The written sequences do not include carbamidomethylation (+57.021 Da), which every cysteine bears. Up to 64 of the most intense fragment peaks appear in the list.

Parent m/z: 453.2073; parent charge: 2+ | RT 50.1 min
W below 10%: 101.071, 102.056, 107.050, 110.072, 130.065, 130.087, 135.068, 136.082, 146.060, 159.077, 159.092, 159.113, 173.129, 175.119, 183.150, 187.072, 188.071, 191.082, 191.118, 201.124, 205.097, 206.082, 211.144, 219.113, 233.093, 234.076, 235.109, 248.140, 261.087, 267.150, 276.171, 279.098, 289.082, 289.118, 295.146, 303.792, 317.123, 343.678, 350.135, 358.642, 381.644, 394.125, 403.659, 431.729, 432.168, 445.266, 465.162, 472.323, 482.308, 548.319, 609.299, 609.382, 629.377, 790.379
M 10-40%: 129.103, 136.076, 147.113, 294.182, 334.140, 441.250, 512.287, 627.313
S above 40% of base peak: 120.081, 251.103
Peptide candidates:
1) DYDAFFK (high, 99%)
Formula: C44H56N8O13 | Theoretical neutral mass: 904.3967 Da | Precursor error: +3.7 ppm | Bond coverage: 6 of 6 | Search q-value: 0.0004 | Observed mass: 904.400 Da
Ions assigned: 251.10 [a2], 120.08 [F immonium], 136.08 [Y immonium], 627.31 [y5], 294.18 [y2], 147.11 [y1], 334.14 [int DAF], 129.10 [y1-H2O], 512.29 [y4], 441.25 [y3], 130.09 [y1-NH3], 279.10 [b2], 187.07 [int DA], 394.13 [b3], 267.15 [int FF-CO], 276.17 [y2-H2O], 261.09 [b2-H2O], 219.11 [int AF], 159.08 [int DA-CO], 295.15 [int FF], 350.14 [int YDA], 609.30 [y5-H2O], 465.16 [b4], 191.12 [int AF-CO], 790.38 [y6]

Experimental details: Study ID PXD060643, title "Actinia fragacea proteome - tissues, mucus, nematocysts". This one is from Actinia fragacea. The sample: extract: SDT buffer protein extract, trypsin digest. Digestion protease: trypsin. Instrument: Q Exactive HF (fragmentation by HCD).